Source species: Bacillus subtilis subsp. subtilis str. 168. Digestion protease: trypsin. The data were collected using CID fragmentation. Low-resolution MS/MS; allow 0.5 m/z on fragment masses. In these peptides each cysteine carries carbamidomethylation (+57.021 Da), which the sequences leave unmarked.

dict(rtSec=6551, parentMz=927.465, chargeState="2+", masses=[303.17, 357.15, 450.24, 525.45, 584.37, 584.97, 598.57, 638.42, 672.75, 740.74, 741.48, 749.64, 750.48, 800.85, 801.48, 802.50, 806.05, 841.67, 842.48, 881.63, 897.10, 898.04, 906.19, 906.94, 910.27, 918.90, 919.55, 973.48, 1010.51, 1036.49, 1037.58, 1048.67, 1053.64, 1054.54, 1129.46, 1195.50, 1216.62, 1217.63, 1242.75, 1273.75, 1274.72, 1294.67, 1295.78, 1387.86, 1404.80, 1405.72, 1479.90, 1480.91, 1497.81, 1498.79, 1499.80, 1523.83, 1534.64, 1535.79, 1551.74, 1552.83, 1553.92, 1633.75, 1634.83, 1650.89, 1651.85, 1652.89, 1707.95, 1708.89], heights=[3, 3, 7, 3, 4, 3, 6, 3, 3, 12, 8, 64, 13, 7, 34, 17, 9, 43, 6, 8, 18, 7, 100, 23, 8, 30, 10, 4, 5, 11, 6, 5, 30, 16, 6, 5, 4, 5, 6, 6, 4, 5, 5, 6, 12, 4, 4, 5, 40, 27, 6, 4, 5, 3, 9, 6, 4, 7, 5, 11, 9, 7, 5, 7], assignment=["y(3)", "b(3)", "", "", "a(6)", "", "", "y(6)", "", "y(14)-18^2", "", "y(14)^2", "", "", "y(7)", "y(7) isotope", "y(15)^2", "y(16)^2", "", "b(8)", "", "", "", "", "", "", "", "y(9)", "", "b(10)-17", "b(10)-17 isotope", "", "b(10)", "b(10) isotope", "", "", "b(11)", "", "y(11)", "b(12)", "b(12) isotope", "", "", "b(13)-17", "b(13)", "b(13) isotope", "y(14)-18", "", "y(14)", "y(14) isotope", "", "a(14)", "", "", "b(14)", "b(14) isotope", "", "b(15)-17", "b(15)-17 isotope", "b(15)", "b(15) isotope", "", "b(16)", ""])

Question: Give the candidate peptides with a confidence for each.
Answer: [+43.0058]-EALPGTIRGDYGMFVGK
Estimated probability: 90%

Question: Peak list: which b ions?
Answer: b3, b8, b10, b11, b12, b13, b14, b15 and b16.

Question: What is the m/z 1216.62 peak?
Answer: m/z 1216.62, ion b(11), the first 11 residues (EALPGTIRGDY), charge 1+.